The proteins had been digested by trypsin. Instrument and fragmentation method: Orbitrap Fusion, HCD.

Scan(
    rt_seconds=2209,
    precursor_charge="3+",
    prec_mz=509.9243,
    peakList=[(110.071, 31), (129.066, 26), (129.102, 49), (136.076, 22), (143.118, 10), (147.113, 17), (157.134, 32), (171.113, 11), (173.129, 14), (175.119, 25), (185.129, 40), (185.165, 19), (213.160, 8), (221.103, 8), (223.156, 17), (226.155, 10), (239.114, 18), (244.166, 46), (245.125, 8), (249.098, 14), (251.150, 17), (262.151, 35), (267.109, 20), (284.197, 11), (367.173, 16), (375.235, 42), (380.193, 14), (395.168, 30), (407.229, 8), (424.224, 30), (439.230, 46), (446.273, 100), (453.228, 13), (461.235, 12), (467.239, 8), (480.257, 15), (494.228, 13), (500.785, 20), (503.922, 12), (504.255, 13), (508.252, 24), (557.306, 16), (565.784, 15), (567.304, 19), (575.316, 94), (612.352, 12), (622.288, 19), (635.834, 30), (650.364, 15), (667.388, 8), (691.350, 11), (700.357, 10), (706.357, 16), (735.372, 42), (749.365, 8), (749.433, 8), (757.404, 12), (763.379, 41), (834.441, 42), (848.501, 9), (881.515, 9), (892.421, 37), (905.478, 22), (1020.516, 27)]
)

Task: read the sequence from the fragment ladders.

Precursor at m/z 509.9243 and 3+, hence neutral mass 1526.751 Da.

y ladder (C-terminus first), start = water + proton (19.018):
y1 175.119: +156.101 = R
y2 262.151: +87.032 = S
y3 375.235: +113.084 = L/I
y4 446.273: +71.038 = A
y5 575.316: +129.043 = E
y6 706.357: +131.041 = M
y7 763.379: +57.022 = G
y8 892.421: +129.042 = E
y9 1020.516: +128.095 = K
Delta mass, final y ion to intact peptide (MH+): 507.24 = unidentified residues

Stepping through the b ions from the N-terminus, beginning from a proton (1.007):
b ion 129.066: +128.059 = a gap that fits Q, or A + G (order open)
b ion 395.168: +266.102 = a gap that fits E + H (order open)
b ion 508.252: +113.084 = L/I

That gives <gap 128.059><gap 266.102>LKEGMEALSR; these steps do not settle the rest. Each L may be isoleucine.

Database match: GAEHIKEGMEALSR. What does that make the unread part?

- GA: calculated 128.059, observed 128.059
- EH: calculated 266.102, observed 266.102
The peptide's calculated mass is 1526.751 Da.

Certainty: 99%
Fragment matches: 110.071 (immonium H), 129.066 (b2), 175.119 (y1), 223.156 (int(HI-28)), 239.114 (int(EH-28)), 245.125 (y2-17), 249.098 (int(EH-18)), 251.150 (int(HI)), 262.151 (y2), 267.109 (int(EH)), 367.173 (a4), 375.235 (y3), 380.193 (int(EHI)), 395.168 (b4), 424.224 (y11^3+), 446.273 (y4), 467.239 (y12^3+), 480.257 (a5), 503.922 (parent-18^3+), 504.255 (parent-17^3+), 508.252 (b5), 557.306 (y5-18), 567.304 (y10^2+), 575.316 (y5), 635.834 (y11^2+), 691.350 (y12-18^2+), 700.357 (y12^2+), 706.357 (y6), 763.379 (y7), 892.421 (y8), 1020.516 (y9)
Another precursor seems to contribute: LAVLQSEMK/2 at m/z 509.78, with 147.113 (y1), 185.129 (b2), 284.197 (b3), 494.228 (y4), 622.288 (y5), 735.372 (y6), 834.441 (y7), 905.478 (y8)